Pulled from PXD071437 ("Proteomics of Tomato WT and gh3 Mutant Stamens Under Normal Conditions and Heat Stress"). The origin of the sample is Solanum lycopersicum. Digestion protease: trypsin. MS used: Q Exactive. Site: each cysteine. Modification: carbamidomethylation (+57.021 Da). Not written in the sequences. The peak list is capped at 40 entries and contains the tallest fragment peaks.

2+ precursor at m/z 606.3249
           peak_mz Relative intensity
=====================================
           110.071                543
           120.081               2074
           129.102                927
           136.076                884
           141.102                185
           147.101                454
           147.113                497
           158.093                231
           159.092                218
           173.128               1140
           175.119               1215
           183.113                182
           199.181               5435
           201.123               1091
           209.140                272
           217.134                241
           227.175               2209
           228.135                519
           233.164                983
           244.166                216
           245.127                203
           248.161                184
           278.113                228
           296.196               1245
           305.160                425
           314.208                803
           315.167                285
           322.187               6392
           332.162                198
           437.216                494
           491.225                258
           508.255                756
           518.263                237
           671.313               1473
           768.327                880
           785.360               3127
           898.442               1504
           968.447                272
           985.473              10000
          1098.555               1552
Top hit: ILSLNYADFR
Confidence in the match: confident, 99%
Mods: none
Cleavages seen: 9 of 9
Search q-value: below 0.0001
Protein: G3BP-like protein (LOC101245491, A0A3Q7I3Y2)
Species: Solanum lycopersicum
Observed mass: 1210.635 Da
Ions assigned:
ion	m/z
y8	985.473
y2	322.187
a2	199.181
y6	785.360
b2	227.175
F immonium	120.081
y9	1098.555
y7	898.442
y5	671.313
b3-H2O	296.196
y1	175.119
int. LS-CO	173.128
int. LS	201.123
Y immonium	136.076
y6-NH3	768.327
b3	314.208
y4	508.255
int. LN	228.135
y3	437.216
y2-NH3	305.160
int. SLN	315.167
y8-NH3	968.447
y4-NH3	491.225
y1-NH3	158.093
int. NY	278.113
int. LS-H2O	183.113